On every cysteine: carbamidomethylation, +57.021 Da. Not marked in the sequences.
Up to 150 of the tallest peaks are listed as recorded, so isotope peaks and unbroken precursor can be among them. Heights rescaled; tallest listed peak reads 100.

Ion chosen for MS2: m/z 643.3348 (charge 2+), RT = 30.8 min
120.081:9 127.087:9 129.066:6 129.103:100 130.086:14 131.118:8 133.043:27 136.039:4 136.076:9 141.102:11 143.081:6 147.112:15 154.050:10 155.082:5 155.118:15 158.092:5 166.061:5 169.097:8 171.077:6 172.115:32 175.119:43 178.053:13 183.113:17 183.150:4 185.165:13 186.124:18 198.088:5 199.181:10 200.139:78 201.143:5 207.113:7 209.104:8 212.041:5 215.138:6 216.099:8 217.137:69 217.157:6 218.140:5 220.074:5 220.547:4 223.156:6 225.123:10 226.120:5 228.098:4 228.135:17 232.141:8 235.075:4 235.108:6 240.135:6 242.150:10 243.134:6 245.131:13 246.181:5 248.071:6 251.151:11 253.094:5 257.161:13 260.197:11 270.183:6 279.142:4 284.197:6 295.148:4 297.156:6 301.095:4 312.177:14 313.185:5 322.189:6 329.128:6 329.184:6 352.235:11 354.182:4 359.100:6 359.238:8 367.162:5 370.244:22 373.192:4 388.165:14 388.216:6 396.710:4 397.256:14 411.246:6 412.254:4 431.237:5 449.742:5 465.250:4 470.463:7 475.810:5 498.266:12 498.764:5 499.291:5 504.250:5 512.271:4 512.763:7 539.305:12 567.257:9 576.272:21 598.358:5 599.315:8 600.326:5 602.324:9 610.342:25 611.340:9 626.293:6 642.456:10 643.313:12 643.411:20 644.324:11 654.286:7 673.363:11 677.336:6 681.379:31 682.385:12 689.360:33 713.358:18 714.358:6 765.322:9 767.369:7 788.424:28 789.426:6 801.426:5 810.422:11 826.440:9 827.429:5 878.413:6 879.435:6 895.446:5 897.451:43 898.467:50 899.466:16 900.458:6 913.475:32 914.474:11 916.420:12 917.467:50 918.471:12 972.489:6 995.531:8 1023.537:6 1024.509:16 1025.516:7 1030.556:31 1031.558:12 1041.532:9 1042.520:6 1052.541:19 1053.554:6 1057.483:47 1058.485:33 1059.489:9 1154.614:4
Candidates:
- MLQSINSDHIK: 0.99
Molecular formula: C54H92N16O18S
Theoretical neutral mass: 1284.6496 Da
Mass error: +4.2 ppm
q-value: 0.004
Neutral mass: 1284.655 Da
Assignments:
129.103  y1-H2O
217.137  a2
913.475  y8
713.358  y6
1024.509  y9-NH3
147.112  y1
397.256  y3
130.086  y1-NH3
245.131  b2
914.474  y8 M+1
260.197  y2
1041.532  y9
826.440  y7
599.315  y5
1025.516  y9-NH3 M+1
714.358  y6 M+1
218.140  a2 M+1
1154.614  y10
373.192  b3
Further peaks fit a co-eluting peptide: NLCSEAAQVHR [z=2] - y1 175.119, b2 228.135, y2 312.177, b3 388.165, y3 411.246, y4 539.305, y5 610.342, y6 681.379, y7 810.422, y8 897.451, y9 1057.483

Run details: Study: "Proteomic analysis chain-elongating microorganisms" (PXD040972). Experimental condition: organism: Clostridium kluyveri-dominated enrichment culture; material: cell pellet; medium: mineral medium. Proteins were digested with trypsin. Spectra were acquired by HCD fragmentation; the instrument was Q Exactive.